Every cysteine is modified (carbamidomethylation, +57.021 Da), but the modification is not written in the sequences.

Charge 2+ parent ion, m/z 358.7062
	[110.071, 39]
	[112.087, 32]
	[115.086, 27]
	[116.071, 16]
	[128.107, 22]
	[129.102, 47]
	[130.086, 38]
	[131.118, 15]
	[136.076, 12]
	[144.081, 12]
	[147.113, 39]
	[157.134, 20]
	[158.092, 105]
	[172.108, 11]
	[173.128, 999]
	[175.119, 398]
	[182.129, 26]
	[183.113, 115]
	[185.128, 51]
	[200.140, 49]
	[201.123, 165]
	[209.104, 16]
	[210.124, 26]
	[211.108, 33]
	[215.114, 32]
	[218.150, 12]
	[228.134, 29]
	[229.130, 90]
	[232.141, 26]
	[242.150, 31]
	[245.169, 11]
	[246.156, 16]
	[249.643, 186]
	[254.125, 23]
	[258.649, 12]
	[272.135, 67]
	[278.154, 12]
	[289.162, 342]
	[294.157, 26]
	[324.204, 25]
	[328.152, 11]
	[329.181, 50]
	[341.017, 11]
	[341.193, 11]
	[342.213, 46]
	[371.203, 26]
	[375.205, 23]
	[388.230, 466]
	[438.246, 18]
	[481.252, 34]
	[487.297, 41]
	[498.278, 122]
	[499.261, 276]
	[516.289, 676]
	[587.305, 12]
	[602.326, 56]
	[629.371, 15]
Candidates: {"SLQVGGR": 0.50, "SIQVGGR": 0.50}
The sequence fits with Ile and with Leu.
Observed mass: 715.398 Da
Peak assignments for the leading candidate: {"a2": 173.128, "y5": 516.289, "y4": 388.230, "y1": 175.119, "y3": 289.162, "y5-17": 499.261, "b2": 201.123, "b2-18": 183.113, "y1-17": 158.092, "y3-17": 272.135, "b3": 329.181, "int QV-28": 200.140, "imm. R-17": 112.087, "y2-17": 215.114, "int LQ": 242.150, "int QV": 228.134, "y4-17": 371.203, "y2": 232.141, "y6": 629.371, "y5^2+": 258.649}

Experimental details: organism=Dehalobacter restrictus. Peptides were produced with trypsin as the protease. Spectra from Orbitrap Exploris 480, fragmentation method HCD.